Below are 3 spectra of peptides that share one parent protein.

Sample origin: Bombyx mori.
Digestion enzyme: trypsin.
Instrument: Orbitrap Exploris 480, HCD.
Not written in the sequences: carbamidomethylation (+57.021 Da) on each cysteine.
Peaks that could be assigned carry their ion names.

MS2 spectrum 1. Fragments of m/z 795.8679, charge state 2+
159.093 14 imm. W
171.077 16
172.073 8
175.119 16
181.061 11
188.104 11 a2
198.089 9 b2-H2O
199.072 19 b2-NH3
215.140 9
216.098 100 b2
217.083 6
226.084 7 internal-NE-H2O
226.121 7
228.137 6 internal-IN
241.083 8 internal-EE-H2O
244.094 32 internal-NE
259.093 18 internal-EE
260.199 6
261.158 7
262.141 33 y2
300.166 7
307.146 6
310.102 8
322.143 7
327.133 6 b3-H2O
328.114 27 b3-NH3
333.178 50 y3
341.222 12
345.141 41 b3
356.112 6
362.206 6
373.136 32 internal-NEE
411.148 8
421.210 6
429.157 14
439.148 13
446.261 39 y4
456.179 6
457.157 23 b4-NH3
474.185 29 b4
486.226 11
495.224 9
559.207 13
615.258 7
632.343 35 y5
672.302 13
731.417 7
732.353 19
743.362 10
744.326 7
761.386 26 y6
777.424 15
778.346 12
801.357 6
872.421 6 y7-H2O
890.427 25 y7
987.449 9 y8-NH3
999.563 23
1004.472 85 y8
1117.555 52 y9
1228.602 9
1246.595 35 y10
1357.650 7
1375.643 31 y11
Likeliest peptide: TNEEINEEWLADK
Estimated confidence: 99%
Runners-up: none in contention

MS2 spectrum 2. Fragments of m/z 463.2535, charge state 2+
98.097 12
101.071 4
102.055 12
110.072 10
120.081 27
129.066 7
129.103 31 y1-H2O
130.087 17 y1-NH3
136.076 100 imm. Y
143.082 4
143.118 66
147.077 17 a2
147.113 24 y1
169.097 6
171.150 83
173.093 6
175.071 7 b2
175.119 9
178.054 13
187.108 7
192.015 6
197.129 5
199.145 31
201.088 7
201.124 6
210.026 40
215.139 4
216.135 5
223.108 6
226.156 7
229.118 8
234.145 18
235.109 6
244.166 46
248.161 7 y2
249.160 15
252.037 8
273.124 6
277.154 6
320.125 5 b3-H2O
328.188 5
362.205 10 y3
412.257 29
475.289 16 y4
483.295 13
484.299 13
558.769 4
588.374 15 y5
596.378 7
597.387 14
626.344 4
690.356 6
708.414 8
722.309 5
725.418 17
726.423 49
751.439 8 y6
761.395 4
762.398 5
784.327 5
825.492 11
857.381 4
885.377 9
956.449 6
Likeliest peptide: SSYLLNTK
Estimated confidence: 99%
Runners-up: none in contention

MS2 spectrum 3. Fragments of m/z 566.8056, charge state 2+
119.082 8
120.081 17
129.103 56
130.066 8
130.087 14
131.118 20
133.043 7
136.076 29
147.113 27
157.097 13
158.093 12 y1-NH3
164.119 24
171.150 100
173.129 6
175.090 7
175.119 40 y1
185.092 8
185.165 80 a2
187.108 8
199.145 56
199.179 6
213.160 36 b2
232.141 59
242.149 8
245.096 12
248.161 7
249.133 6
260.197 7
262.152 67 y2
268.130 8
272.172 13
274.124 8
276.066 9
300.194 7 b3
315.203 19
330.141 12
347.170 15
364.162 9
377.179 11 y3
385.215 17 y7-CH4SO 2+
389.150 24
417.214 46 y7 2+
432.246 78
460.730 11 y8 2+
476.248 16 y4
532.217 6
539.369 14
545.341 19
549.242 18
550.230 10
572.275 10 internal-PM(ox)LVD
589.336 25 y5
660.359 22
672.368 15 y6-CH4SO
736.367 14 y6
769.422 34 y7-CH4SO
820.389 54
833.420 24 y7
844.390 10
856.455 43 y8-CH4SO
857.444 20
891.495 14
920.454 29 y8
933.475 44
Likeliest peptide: LVSPM(ox)LVDSR
Estimated confidence: 99%
Runners-up: none in contention
Likely co-fragmented peptide: VVICDLPSTK, 2+, precursor 566.31. Ions: 147.113 y1, 199.145 b2, 248.161 y2, 432.246 y4, 660.359 y6, 820.389 y7, 933.475 y8

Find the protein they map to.
NADH-ubiquinone oxidoreductase 75 kDa subunit, mitochondrial (A0A8R2AP21).

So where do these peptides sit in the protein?
TNEEINEEWLADK (286-298), LVSPMLVDSR (311-320), SSYLLNTK (392-399).

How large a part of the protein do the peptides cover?
In residues: 31 of 731, or 4%.